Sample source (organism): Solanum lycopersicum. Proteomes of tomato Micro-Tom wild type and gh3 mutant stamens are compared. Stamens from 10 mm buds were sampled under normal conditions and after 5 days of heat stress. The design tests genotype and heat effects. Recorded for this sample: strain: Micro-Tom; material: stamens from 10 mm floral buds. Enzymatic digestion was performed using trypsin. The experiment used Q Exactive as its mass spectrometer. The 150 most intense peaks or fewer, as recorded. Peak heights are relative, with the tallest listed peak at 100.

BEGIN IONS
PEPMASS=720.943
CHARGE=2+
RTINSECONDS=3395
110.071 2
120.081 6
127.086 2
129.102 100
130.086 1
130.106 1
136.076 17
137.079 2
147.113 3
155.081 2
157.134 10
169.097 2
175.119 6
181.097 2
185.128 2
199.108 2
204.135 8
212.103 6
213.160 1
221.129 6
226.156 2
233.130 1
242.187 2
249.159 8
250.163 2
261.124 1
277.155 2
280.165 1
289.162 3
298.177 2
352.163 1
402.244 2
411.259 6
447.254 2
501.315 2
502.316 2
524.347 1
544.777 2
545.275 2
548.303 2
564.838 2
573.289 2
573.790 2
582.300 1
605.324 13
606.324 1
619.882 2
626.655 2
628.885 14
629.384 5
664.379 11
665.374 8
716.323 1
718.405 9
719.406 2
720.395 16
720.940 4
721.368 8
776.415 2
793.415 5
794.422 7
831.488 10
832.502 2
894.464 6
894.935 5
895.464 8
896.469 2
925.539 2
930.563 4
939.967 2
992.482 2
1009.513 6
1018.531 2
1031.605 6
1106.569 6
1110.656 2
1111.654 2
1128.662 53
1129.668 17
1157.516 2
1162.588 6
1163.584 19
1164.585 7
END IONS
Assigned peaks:
- 129.102: y1-H2O
- 130.086: y1-NH3
- 130.106: y1-H2O isotope
- 147.113: y1
- 157.134: a2
- 185.128: b2
- 204.135: y2
- 280.165: internal PTV-H2O
- 298.177: internal PTV
- 411.259: internal PTVL
- 447.254: y5
- 524.347: internal PTVLI
- 548.303: y6
- 564.838: y12²⁺
- 605.324: y7
- 606.324: y7 isotope
- 619.882: y13-H2O²⁺
- 628.885: y13²⁺
- 629.384: y13²⁺ isotope
- 718.405: y8
- 719.406: y8 isotope
- 720.940: p²⁺
- 831.488: y9
- 930.563: y10
- 1031.605: y11
- 1110.656: y12-H2O
- 1111.654: y12-H2O isotope
- 1128.662: y12
- 1129.668: y12 isotope
Top hit: AIKPTVLIGTSGVGK
ID confidence: very high
Could also be: none close
Elemental formula: C65H117N17O19
Theoretical neutral mass: 1439.8712 Da
Share of listed intensity explained: 56%
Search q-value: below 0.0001
From protein: Malic enzyme (LOC101249193, A0A3Q7IK00)
Species: Solanum lycopersicum
Order taken from the database: A1-I2, S11-V13
Probable co-eluting peptide: LYGPNTEYVINR (2+, m/z 719.87): y1 175.119, b2 277.155, y2 289.162, y3 402.244, y4 501.315, b5 545.275, y5 664.379, y6 793.415, y7 894.464, y10 1162.588